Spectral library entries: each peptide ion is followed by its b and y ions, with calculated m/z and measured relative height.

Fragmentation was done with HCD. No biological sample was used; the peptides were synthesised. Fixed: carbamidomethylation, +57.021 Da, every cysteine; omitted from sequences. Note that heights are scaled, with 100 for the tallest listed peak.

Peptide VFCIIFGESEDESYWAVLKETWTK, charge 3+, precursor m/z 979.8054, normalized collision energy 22
147.113 5 y1
247.144 5 b2
407.175 37 b3
520.259 22 b4
633.343 20 b5
780.411 15 b6
942.954 9 y15²⁺
986.470 18 y16²⁺
1050.992 12 y17²⁺
1079.502 72 y18²⁺
1153.037 100 y19²⁺
1202.064 4 b20²⁺
1209.579 62 y20²⁺
1266.121 19 y21²⁺
1346.136 15 y22²⁺

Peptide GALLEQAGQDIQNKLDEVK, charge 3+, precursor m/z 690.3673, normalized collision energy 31
129.066 16 b2
147.113 61 y1
242.150 100 b3
246.181 33 y2
355.234 8 b4
490.251 7 y4
601.325 6 y10²⁺
603.335 8 y5
665.354 15 y11²⁺
693.865 56 y12²⁺
729.383 59 y13²⁺
733.884 17 b14²⁺
793.413 39 y14²⁺
845.473 18 y7
857.934 69 y15²⁺
914.476 58 y16²⁺
971.018 7 y17²⁺
973.531 22 y8
1201.642 20 y10
1386.722 8 y12
1457.759 7 y13

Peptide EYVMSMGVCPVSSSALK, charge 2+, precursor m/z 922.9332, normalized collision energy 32
147.113 10 y1
260.197 8 y2
293.113 100 b2
392.182 31 b3
418.266 13 y4
505.298 12 y5
592.330 36 y6
788.451 82 y8
948.482 93 y9
1047.550 19 y10
1104.572 91 y11
1235.612 38 y12
1322.644 54 y13
1453.685 40 y14

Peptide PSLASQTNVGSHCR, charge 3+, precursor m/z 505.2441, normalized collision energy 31
175.119 5 y1
185.092 33 b2
236.608 4 y3²⁺
280.124 4 y4²⁺
298.176 11 b3
308.635 11 y5²⁺
335.150 11 y2
358.169 9 y6²⁺
369.213 14 b4
415.190 4 y7²⁺
456.245 5 b5
465.714 10 y8²⁺
472.209 13 y3
529.743 5 y9²⁺
559.241 17 y4
573.259 26 y10²⁺
584.304 10 b6
608.778 34 y11²⁺
616.262 100 y5
665.320 23 y12²⁺
685.352 4 b7
708.836 35 y13²⁺
715.330 23 y6
799.394 10 b8
829.373 20 y7
930.421 17 y8
1058.480 3 y9
1145.512 4 y10
1216.549 2 y11

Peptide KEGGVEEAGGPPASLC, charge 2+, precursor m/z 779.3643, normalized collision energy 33
179.048 100 y1
258.145 2 b2
292.133 31 y2
315.166 3 b3
372.188 2 b4
379.165 7 y3
400.693 1 b8²⁺
429.204 2 b9²⁺
450.202 1 y4
457.714 4 b10²⁺
471.256 7 b5
506.241 8 b11²⁺
547.254 10 y5
554.767 4 b12²⁺
590.286 2 b13²⁺
600.299 8 b6
633.802 3 b14²⁺
644.307 30 y6
701.329 5 y7
729.341 7 b7
758.350 2 y8
800.378 9 b8
829.387 2 y9
857.400 6 b9
914.421 46 b10
1011.474 8 b11
1108.527 1 b12
1179.564 10 b13
1266.596 11 b14
1379.680 4 b15

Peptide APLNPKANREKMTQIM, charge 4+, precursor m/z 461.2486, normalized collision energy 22
150.058 33 y1
169.097 6 b2
263.142 7 y2
282.181 1 b3
396.224 3 b4
450.915 1 b12³⁺
481.780 1 b9²⁺
482.923 2 y12³⁺
484.598 1 b13³⁺
520.938 2 y13³⁺
527.284 16 b14³⁺
558.632 36 y14³⁺
564.979 26 b15³⁺
590.983 100 y15³⁺
611.308 1 y10²⁺
675.869 1 b12²⁺
723.881 4 y12²⁺
780.903 2 y13²⁺
790.422 5 b14²⁺

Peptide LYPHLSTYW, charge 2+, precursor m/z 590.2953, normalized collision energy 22
205.097 86 y1
277.155 35 b2
368.160 18 y2
406.719 1 b7²⁺
452.222 8 y7²⁺
469.208 2 y3
488.250 4 b8²⁺
511.266 3 b4
533.753 6 y8²⁺
556.240 3 y4
624.350 8 b5
669.324 3 y5
711.382 6 b6
806.383 1 y6
812.430 17 b7
903.436 100 y7
975.493 85 b8
1066.499 4 y8

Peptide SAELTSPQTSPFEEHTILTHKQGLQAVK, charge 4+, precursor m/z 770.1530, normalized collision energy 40
147.113 26 y1
159.076 100 b2
246.181 12 y2
288.119 82 b3
317.218 11 y3
401.203 8 b4
436.272 4 y8²⁺
445.277 8 y4
502.251 4 b5
504.801 6 y9²⁺
555.325 5 y10²⁺
558.361 4 y5
615.382 14 y6
692.713 3 y18³⁺
743.441 12 y7
787.462 3 y14²⁺
830.443 4 y22³⁺
871.536 18 y8
916.505 5 y16²⁺
1008.595 11 y9
1038.565 14 y18²⁺
1082.081 8 y19²⁺
1109.643 10 y10
1222.727 12 y11
1335.811 7 y12
1436.858 7 y13
1573.917 4 y14

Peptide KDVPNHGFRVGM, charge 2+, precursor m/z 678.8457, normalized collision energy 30
150.058 50 y1
207.080 27 y2
244.129 23 b2
343.198 46 b3
402.203 10 y7²⁺
459.224 14 y8²⁺
507.751 50 y9²⁺
526.275 7 b9²⁺
557.285 50 y10²⁺
609.318 7 y5
614.798 14 y11²⁺
666.339 30 y6
803.398 23 y7
917.441 12 y8
1014.494 100 y9
1113.562 11 y10
1228.589 9 y11

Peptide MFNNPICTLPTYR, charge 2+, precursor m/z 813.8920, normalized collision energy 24
175.119 6 y1
279.116 8 b2
393.159 16 b3
507.202 26 b4
536.283 100 y4
560.795 26 y9²⁺
617.816 18 y10²⁺
649.367 16 y5
674.838 7 y11²⁺
717.339 5 b6
750.414 32 y6
910.445 41 y7
1023.529 16 y8
1120.582 95 y9
1348.668 6 y11

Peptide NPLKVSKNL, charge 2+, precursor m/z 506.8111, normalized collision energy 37
132.102 34 y1
212.103 16 b2
246.145 48 y2
325.187 93 b3
374.240 42 y3
384.242 29 b7²⁺
441.264 33 b8²⁺
449.790 63 y8²⁺
453.282 20 b4
461.272 35 y4
552.350 24 b5
560.340 58 y5
639.382 15 b6
688.435 100 y6
801.519 41 y7
898.572 17 y8